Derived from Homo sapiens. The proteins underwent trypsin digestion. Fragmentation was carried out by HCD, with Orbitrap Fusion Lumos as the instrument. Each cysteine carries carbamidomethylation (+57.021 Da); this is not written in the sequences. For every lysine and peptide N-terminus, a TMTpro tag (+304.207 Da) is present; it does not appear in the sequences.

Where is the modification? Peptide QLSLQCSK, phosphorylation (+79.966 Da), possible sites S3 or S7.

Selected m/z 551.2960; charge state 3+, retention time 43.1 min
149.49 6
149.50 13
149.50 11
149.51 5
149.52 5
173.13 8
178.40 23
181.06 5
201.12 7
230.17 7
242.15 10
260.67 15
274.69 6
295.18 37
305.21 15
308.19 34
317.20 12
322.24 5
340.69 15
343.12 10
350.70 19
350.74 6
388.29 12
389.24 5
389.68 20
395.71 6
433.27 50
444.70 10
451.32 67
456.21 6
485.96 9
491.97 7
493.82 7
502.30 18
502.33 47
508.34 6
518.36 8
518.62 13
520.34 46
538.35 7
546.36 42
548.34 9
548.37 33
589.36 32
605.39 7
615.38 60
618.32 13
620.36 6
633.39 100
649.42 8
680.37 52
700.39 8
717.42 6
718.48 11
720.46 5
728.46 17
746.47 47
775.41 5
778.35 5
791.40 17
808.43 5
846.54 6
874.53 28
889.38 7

The modified site is S7, giving QLSLQCS(ph)K. When tested against b(3) at 633.39, b(4) at 746.47 and b(5) at 874.53, the placement at S7 holds and the placement at S3 does not.

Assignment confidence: 99%
Assigned peaks:
633.39: b(3)
451.32: y(1)
615.38: b(3)-H2O
680.37: y(3)-H3PO4
433.27: b(1)
746.47: b(4)
520.34: y(2)-H3PO4
546.36: b(2)
874.53: b(5)
389.68: y(3)++
728.46: b(4)-H2O
340.69: y(3)-H3PO4++
305.21: whole tag
260.67: y(2)-H3PO4++
618.32: y(2)
718.48: a(4)
242.15: int. LQ
444.70: y(4)-H2O++
173.13: int. LS-CO
518.36: a(2)
201.12: int. LS
889.38: y(4)-NH3
605.39: a(3)
846.54: a(5)
778.35: y(3)
808.43: y(4)-H3PO4